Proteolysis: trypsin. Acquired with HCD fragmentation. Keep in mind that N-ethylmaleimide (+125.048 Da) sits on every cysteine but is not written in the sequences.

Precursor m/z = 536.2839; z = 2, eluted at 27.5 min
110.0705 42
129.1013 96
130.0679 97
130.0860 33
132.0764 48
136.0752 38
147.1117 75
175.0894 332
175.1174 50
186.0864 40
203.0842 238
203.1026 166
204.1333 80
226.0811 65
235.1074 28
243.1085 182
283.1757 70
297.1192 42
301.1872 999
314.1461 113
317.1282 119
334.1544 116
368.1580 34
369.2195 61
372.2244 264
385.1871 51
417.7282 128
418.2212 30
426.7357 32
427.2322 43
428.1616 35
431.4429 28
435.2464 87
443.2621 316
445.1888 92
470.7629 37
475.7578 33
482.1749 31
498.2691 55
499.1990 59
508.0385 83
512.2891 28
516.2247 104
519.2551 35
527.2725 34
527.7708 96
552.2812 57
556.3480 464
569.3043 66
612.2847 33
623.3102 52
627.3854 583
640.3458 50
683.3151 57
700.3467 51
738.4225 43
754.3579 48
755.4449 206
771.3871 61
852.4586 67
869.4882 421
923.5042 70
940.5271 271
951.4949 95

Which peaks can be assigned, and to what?
- y1, 147.1117
- y2, 204.1333
- y3, 301.1872
- y4, 372.2244
- y5, 443.2621
- y6, 556.3480
- y7, 627.3854
- y8, 755.4449
- y9, 869.4882
- y9++, 435.2464
- y10, 940.5271
- y10++, 470.7629
- b2, 203.0842
- b3, 317.1282
- b4, 445.1888
- b5, 516.2247
- b7, 700.3467
- b8, 771.3871
- y1-H2O, 129.1013
- y1-NH3, 130.0860
- y3-H2O, 283.1757
- y8-NH3, 738.4225
- y9-NH3, 852.4586
- y9-NH3++, 426.7357
- y10-NH3, 923.5042
- b4-NH3, 428.1616
- b5-NH3, 499.1990
- b6-NH3, 612.2847
- b7-NH3, 683.3151
- b8-NH3, 754.3579
- a2, 175.0894
- parent-H2O++, 527.2725
- parent-NH3++, 527.7708
- int AN, 186.0864
- int NQ, 243.1085
- int ANQ, 314.1461
- int ANQA, 385.1871
- int NQAL, 427.2322

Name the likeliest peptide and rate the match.
1) MANQALAAPGK (99%)

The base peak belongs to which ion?
The annotation at m/z 301.1872 is y3, which stands for the last 3 residues (PGK), charge 1+.